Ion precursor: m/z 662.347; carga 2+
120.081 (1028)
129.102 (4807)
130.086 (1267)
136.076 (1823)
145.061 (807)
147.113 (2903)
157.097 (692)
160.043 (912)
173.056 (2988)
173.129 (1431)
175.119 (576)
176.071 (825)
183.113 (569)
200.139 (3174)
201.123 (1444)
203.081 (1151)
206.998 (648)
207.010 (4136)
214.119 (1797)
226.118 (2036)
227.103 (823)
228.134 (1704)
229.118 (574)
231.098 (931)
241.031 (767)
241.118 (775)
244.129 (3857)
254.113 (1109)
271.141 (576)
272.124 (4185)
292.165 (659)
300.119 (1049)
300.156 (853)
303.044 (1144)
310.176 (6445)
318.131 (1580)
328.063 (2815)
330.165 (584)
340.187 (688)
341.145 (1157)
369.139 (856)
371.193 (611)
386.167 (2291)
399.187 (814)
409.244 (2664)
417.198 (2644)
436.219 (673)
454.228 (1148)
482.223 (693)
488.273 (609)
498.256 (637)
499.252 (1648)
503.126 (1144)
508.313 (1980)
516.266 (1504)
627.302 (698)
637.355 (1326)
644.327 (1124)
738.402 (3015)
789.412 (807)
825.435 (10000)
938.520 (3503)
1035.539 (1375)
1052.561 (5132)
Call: DGVNLSTEVVYK (high)
PTMs: none; Theoretical neutral mass: 1322.6718 Da; Explained intensity: 74%
Annotation: 129.102 y(1)-18, 130.086 y(1)-17, 136.076 Imm-Y, 145.061 a(2), 147.113 y(1), 157.097 internal-GV, 173.056 b(2), 173.129 internal-LS-28, 183.113 internal-LS-18, 200.139 internal-NL-28, 201.123 internal-LS, 214.119 internal-VN, 228.134 internal-NL, 229.118 internal-EV, 231.098 internal-TE, 244.129 a(3), 254.113 b(3)-18, 271.141 internal-GVN, 272.124 b(3), 292.165 y(2)-18, 300.119 internal-STE-18, 310.176 y(2), 318.131 internal-STE, 330.165 internal-TEV, 369.139 b(4)-17, 386.167 b(4), 409.244 y(3), 417.198 internal-STEV, 482.223 b(5)-17, 499.252 b(5), 508.313 y(4), 637.355 y(5), 738.402 y(6), 825.435 y(7), 938.520 y(8), 1035.539 y(9)-17, 1052.561 y(9)

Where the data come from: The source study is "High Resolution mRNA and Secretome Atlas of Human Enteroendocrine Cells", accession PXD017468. Taxonomy: Homo sapiens. The digesting enzyme was trypsin. Data were collected with HCD fragmentation on Q Exactive HF.